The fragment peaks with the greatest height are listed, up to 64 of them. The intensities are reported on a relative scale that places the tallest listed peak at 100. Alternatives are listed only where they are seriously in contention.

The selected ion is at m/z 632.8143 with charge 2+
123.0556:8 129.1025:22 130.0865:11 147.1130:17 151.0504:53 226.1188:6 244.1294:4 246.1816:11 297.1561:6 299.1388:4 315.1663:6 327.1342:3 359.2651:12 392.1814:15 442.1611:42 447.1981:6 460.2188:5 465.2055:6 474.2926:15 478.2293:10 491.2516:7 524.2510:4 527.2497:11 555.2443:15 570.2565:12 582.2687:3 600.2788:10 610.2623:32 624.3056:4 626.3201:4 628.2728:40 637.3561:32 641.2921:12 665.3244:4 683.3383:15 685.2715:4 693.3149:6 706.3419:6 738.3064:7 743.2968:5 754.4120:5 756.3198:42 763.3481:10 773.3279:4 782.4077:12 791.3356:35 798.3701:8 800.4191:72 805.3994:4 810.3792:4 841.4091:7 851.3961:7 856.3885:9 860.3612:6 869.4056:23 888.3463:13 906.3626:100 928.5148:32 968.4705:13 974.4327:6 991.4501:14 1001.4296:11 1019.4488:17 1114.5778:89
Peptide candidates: unassigned
Precursor neutral mass: 1263.614 Da

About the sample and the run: The sample material stems from Chlamydomonas reinhardtii. Cleavage enzyme: trypsin. Acquisition was done on Q Exactive HF.